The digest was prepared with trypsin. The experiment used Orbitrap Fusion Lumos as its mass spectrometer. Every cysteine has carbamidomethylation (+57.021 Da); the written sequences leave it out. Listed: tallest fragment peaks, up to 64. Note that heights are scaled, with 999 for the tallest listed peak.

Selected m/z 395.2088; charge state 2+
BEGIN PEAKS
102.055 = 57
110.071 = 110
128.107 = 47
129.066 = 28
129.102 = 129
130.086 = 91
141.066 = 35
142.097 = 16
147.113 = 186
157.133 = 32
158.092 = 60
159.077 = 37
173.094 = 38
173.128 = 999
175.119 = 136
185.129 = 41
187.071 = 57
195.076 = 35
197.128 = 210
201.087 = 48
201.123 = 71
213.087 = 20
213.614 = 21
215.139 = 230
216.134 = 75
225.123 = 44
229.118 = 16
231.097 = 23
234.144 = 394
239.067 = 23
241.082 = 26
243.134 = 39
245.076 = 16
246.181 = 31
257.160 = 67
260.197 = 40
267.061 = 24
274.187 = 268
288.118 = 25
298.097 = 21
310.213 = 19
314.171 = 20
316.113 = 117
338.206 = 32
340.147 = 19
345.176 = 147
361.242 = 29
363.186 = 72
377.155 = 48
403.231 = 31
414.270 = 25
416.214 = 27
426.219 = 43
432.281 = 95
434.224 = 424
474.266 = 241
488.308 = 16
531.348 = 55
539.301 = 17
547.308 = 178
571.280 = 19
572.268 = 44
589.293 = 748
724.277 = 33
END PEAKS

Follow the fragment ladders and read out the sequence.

For the precursor at m/z 395.2088 in charge state 2+, the neutral mass is 788.403 Da.

y series, reading in from the C-terminus, initial value water plus a proton (19.018):
y1 175.119: +156.101 = R
y2 274.187: +99.068 = V
y3 403.231: +129.044 = E
y4 474.266: +71.035 = A
y5 589.293: +115.027 = D
The whole peptide (MH+) lies 200.12 above the last y ion, matching a gap, perhaps L/I + S, or T + V

Together the steps give [200.12]DAEVR, with each open stretch written as its mass.

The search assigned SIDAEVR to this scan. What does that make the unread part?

The gap of 200.12 is SI, calculated 200.116.
Calculated mass 788.403 Da; observed 788.403 Da.

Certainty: secure
Annotation: imm E 102.055, y1-NH3 158.092, int. DA-CO 159.077, int. AE-CO 173.094, a2 173.128, y1 175.119, int. DA 187.071, int. AE 201.087, b2 201.123, int. ID 229.118, y2-NH3 257.160, y2 274.187, int. DAE 316.113, y3 403.231, y4 474.266, y5-H2O 571.280, y5-NH3 572.268, y5 589.293